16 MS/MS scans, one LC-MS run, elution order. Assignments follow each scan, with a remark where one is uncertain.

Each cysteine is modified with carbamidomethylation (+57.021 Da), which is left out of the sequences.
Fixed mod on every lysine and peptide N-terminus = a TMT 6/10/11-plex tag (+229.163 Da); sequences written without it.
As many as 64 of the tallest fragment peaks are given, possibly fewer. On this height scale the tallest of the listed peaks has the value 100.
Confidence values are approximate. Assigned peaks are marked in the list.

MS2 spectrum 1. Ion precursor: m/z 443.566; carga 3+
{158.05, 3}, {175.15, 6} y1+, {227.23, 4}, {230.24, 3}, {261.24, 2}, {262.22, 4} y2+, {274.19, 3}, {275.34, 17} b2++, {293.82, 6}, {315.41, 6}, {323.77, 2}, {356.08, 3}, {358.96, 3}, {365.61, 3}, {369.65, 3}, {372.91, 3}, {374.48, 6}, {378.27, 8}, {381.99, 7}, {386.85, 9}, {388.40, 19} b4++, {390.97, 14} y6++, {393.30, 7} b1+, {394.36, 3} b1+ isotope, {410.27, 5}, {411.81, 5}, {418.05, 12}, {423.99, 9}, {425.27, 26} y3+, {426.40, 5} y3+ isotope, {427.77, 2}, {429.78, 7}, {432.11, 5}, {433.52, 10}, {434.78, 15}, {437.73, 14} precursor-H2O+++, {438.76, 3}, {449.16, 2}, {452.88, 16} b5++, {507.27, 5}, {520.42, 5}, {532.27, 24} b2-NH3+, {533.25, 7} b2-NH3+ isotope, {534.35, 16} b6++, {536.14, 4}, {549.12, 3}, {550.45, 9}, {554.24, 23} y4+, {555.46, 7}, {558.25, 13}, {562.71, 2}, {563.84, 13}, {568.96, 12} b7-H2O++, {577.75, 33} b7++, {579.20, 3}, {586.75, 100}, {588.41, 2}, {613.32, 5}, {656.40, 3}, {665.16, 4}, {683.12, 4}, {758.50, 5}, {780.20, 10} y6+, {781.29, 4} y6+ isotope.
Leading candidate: YRPEEYSR
Probability: 0.99
PTMs: only the fixed ones

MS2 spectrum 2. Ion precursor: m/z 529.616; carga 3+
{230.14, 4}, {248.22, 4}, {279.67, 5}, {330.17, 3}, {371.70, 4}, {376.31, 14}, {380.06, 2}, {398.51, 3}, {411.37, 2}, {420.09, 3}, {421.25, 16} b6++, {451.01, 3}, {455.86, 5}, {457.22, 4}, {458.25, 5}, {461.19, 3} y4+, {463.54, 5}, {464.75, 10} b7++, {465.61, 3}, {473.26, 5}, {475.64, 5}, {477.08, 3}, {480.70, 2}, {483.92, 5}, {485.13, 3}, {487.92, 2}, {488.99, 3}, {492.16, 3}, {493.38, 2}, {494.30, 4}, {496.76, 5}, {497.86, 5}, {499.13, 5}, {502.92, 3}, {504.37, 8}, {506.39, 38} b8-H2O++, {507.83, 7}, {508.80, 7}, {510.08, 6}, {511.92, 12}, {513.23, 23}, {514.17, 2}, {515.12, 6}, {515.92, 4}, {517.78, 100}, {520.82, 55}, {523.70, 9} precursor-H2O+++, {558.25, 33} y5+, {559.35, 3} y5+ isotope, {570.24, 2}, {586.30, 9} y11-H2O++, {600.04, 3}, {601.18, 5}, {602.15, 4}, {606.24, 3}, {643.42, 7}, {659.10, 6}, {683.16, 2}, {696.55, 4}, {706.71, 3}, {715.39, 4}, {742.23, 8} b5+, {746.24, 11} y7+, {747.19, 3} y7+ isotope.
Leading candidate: PASQEVSTPSQAR
Probability: 0.90
PTMs: only the fixed ones
Organism: Homo sapiens

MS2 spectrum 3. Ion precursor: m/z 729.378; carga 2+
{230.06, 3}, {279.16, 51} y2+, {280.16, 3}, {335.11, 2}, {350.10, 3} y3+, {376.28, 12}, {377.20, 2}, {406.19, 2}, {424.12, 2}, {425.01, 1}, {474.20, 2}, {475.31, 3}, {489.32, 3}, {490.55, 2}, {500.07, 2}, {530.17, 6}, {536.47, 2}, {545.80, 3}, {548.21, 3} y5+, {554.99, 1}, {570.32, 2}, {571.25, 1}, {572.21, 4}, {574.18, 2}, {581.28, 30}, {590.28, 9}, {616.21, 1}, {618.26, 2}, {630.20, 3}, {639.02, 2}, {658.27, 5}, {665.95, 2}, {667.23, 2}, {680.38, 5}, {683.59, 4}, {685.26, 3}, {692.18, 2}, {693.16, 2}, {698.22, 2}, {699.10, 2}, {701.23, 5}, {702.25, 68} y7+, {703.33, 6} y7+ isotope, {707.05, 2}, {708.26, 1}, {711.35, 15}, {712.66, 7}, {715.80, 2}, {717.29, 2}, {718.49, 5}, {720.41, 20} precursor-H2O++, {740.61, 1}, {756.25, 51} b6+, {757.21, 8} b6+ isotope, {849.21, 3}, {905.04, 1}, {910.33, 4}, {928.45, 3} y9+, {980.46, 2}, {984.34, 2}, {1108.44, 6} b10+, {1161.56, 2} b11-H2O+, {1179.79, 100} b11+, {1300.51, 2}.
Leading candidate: GVGSPEPGPTAPY
Probability: 0.80

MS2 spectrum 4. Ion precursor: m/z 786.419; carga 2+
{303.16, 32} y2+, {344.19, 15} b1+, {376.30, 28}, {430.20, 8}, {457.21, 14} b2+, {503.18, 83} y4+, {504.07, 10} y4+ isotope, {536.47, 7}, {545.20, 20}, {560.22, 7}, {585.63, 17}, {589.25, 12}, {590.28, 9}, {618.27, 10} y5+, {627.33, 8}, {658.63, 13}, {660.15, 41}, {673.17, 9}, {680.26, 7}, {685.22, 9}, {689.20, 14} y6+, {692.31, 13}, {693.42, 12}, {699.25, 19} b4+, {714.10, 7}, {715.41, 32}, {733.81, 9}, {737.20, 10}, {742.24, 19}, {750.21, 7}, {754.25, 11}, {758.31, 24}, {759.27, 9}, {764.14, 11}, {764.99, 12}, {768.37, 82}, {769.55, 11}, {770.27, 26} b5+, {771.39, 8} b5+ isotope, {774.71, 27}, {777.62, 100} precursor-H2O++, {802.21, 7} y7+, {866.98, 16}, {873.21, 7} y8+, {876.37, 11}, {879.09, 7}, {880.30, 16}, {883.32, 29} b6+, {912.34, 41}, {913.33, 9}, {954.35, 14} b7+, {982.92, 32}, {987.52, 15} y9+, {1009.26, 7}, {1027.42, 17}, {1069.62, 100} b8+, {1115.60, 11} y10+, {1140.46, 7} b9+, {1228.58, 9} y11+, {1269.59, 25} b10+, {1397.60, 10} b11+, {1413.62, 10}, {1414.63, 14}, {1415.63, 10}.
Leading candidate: NLQNAIADAEQR
Probability: 0.99
PTMs: only the fixed ones
Organism: Homo sapiens

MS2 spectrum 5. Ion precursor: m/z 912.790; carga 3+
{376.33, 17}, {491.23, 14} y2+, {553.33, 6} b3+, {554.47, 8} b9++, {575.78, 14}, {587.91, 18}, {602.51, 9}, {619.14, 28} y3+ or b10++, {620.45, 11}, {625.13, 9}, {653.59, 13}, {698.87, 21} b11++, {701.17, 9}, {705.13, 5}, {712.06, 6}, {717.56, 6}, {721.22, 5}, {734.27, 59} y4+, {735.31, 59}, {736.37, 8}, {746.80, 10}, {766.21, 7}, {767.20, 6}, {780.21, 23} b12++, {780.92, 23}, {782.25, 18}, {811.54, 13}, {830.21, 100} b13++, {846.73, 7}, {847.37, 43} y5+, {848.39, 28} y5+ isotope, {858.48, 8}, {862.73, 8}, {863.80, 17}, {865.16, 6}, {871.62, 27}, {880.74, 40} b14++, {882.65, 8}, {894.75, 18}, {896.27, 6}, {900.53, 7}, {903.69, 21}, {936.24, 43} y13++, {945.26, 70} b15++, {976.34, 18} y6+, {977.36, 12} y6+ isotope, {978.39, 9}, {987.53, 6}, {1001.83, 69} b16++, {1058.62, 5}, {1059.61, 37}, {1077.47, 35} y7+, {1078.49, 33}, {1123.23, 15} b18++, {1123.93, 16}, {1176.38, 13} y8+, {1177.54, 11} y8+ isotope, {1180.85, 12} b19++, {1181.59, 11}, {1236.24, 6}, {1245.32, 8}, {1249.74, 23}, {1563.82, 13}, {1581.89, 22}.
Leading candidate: VHSPSGALEECYVTEIDQDK with an M+1 precursor
Probability: 0.65
Also possible: VHSPSGALEECYVTEIDQ[+0.9840]DK, probability 0.10
Deamidation and a 13C precursor both add about 1 Da.

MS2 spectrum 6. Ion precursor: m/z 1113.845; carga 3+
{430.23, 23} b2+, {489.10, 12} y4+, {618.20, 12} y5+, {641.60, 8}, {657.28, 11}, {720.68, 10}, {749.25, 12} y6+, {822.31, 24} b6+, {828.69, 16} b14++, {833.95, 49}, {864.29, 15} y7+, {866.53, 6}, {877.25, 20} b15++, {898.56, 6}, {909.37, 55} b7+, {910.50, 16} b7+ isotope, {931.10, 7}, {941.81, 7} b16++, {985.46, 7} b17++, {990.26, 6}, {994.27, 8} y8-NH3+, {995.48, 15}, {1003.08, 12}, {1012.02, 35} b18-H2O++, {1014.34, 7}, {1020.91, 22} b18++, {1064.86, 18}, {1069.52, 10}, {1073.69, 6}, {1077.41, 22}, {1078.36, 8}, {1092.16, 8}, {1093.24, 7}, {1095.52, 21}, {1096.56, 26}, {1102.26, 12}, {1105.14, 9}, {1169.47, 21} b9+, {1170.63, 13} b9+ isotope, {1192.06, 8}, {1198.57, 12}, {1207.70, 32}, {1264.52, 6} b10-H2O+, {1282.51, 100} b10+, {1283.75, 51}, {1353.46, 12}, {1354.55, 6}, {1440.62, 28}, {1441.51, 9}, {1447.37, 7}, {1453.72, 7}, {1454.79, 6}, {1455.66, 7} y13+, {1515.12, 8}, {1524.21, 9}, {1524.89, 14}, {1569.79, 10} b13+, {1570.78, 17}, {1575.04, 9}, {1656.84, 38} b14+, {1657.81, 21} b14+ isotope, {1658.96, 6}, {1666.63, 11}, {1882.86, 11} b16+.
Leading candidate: VTPPPTSPYLN[+0.9840]GDSPESANGDM[+15.9949]DMENVTR with an M+2 precursor
Probability: 0.90
PTMs: deamidation on N11 and oxidation on M22
Organism: Homo sapiens

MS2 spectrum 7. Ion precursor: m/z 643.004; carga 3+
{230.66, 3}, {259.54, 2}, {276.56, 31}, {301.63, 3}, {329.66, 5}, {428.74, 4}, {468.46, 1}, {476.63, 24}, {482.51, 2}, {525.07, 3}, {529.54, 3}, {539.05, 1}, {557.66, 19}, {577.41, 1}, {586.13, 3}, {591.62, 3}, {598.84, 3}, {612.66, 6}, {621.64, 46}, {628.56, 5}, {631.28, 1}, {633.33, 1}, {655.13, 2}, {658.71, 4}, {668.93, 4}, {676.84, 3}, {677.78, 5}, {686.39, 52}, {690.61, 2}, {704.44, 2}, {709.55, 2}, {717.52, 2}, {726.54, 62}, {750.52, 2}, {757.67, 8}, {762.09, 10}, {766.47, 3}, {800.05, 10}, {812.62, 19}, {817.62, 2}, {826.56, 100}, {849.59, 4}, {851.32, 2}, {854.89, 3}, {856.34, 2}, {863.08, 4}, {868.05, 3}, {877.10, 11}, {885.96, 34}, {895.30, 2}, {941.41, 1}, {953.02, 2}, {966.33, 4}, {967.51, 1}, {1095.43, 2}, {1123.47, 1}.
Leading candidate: unknown

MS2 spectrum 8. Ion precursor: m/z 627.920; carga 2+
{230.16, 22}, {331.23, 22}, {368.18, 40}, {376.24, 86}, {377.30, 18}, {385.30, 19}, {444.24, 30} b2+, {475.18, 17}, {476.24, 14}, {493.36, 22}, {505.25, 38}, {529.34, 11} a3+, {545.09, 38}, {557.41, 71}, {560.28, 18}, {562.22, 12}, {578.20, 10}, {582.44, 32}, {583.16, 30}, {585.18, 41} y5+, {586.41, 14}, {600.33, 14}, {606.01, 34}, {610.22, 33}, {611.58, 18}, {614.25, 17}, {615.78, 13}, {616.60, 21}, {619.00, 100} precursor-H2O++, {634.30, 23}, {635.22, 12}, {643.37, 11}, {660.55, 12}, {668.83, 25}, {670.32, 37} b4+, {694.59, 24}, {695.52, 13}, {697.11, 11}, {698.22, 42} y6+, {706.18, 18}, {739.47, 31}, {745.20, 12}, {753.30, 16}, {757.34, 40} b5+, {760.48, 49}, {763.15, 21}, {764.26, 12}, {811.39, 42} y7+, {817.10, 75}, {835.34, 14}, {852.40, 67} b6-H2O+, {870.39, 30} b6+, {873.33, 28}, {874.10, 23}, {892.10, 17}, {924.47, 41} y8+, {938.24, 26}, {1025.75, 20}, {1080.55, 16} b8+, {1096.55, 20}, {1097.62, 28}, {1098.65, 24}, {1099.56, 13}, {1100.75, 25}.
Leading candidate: TLLISIPLR
Probability: 0.99
PTMs: only the fixed ones
Organism: Homo sapiens

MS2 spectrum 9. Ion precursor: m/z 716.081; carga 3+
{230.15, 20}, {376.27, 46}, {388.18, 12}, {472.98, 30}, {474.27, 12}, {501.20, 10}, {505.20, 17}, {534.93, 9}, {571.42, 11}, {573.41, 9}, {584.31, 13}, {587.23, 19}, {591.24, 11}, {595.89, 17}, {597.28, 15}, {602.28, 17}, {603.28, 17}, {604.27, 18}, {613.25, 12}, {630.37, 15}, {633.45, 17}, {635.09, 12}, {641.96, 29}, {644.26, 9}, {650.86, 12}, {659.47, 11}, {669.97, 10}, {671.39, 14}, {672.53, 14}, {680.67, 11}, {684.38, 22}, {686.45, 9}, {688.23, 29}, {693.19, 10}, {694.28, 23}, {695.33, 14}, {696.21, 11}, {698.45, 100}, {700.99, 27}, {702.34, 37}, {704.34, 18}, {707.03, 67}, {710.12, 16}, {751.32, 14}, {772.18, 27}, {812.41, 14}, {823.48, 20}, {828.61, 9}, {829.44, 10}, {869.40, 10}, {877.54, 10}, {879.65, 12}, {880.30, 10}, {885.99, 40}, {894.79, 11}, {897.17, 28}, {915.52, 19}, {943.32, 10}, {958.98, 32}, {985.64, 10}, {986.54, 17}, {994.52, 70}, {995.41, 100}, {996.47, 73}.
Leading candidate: unidentified

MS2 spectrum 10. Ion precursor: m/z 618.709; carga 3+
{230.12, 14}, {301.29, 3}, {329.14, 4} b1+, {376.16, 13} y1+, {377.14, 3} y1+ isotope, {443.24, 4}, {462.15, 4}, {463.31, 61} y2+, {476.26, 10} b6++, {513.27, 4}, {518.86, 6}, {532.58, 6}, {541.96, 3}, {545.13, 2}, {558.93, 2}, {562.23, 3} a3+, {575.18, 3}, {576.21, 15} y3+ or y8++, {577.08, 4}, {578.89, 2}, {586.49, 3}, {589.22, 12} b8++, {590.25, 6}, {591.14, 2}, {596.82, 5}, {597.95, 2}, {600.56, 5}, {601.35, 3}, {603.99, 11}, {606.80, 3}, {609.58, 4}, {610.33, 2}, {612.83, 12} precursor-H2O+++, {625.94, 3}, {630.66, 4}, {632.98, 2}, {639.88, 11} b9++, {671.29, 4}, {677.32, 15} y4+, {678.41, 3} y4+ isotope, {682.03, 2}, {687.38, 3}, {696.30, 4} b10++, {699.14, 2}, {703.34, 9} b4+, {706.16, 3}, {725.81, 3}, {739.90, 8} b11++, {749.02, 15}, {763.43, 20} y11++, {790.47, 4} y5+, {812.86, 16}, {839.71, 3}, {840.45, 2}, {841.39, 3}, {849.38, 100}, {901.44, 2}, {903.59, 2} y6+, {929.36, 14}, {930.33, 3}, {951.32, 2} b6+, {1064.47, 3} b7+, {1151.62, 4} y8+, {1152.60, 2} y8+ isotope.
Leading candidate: VNFLPEIITLSK + a sodium ion in place of a proton (+21.982 Da) (site open)
Probability: 0.90
Organism: Homo sapiens

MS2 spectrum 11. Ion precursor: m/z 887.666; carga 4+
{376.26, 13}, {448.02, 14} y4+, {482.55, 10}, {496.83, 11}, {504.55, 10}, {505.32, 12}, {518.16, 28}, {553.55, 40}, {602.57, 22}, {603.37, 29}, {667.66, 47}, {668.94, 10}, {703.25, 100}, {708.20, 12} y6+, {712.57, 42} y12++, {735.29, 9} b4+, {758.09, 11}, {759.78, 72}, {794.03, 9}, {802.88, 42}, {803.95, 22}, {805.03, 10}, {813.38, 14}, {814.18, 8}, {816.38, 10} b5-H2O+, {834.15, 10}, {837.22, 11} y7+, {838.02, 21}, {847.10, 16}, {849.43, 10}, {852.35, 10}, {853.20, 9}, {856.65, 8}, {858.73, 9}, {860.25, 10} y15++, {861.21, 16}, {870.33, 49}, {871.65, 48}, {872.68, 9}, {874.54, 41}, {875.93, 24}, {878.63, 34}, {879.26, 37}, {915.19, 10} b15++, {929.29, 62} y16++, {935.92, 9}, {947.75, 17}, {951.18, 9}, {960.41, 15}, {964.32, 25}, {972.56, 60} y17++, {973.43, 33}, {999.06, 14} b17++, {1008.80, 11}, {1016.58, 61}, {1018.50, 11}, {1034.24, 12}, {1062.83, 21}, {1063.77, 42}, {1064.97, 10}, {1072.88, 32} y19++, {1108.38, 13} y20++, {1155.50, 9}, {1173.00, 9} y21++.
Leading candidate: FTEQVEAAVEALSSDPAQPMDENEFIDASR + a sodium ion in place of a proton (+21.982 Da) (site open)
Probability: 0.40

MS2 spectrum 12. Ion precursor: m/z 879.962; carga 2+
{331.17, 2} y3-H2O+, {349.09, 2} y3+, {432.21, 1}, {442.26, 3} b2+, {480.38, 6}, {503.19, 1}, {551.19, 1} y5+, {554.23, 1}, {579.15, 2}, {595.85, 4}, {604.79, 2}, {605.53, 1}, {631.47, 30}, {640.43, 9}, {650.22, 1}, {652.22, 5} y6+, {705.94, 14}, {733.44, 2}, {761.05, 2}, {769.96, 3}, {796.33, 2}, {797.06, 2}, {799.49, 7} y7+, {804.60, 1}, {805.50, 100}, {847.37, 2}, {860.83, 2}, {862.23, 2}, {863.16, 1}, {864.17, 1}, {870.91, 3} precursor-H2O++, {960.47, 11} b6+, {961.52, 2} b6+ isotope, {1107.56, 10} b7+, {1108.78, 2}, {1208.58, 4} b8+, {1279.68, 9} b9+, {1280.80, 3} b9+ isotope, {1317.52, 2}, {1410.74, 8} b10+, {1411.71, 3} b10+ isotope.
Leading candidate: LVYQNIFTAMQAM
Probability: 0.99
PTMs: only the fixed ones

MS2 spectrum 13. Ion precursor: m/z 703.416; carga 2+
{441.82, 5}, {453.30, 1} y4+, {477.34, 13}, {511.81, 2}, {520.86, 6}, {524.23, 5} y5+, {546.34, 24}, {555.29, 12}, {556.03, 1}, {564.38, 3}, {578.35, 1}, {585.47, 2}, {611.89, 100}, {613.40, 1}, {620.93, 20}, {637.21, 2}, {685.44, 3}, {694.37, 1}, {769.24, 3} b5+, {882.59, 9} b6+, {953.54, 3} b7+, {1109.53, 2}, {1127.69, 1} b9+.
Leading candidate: NQLLAIASSLF
Probability: 0.90
PTMs: only the fixed ones
Organism: Homo sapiens

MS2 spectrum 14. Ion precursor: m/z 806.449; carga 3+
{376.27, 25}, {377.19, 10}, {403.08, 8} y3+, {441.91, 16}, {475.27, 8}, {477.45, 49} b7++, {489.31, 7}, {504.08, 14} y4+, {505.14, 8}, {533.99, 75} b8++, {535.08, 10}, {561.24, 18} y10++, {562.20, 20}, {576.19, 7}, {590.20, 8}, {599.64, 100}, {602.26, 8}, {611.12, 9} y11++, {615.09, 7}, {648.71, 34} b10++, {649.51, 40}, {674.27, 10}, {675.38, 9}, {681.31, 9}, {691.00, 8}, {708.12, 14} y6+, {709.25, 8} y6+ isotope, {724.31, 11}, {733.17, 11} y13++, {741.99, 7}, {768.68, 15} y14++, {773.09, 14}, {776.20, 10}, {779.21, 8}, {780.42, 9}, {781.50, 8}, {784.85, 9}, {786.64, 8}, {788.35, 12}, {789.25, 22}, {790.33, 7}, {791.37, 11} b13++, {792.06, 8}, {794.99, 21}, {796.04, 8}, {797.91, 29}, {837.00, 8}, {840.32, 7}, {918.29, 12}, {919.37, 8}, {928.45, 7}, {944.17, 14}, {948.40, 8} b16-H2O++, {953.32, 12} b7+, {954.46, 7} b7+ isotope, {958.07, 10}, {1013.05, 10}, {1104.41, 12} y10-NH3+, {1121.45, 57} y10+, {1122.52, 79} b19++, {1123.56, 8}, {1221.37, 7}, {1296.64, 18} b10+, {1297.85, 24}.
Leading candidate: IPSILEALMVPTSQGFTEVR
Probability: 0.90
PTMs: only the fixed ones
Organism: Homo sapiens

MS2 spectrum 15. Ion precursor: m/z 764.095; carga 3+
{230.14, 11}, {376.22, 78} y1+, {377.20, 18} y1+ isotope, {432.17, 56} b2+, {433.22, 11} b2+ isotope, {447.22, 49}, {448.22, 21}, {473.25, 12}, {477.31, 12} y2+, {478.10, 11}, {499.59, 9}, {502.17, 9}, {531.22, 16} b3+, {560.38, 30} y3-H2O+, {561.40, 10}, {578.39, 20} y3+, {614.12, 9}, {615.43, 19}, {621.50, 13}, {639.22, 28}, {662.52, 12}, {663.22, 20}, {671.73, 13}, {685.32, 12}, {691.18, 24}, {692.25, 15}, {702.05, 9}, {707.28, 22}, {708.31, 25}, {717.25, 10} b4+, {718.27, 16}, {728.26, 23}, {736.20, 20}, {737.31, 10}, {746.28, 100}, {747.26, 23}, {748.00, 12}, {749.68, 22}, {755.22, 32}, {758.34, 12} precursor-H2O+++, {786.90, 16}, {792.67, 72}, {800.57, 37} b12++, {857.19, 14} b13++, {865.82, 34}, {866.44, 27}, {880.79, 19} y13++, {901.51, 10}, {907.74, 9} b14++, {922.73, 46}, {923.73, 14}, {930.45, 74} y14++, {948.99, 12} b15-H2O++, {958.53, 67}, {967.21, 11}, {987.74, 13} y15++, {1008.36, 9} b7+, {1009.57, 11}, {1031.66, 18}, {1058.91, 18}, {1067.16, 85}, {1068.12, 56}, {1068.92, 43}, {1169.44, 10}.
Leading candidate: SDVWSFGILLTELTTK with a sodium ion in place of a proton (+21.982 Da); the site is not settled
Probability: 0.90
Organism: Homo sapiens

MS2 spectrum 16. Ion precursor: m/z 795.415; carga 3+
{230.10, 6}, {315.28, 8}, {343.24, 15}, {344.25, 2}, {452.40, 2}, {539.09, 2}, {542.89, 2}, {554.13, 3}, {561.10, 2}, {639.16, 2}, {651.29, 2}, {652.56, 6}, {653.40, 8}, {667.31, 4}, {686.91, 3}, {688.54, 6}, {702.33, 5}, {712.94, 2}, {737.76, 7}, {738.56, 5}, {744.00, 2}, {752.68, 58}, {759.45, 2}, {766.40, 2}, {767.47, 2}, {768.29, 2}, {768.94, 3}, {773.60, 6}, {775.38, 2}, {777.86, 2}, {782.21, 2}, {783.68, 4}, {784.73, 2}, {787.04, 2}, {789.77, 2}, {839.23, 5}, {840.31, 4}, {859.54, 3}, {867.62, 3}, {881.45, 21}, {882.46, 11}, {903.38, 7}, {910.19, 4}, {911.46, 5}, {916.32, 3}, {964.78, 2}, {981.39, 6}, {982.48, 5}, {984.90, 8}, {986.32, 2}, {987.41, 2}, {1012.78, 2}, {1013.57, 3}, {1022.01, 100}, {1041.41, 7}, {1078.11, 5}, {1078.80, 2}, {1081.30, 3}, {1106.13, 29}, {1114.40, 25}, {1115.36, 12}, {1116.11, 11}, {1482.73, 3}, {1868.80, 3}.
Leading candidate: no peptide assigned

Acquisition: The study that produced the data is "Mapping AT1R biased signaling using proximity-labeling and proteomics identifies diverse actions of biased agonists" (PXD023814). The sample comes from Homo sapiens. The sample was digested using trypsin. These are CID spectra. Fragments were measured at unit resolution, so match them within 0.5 m/z.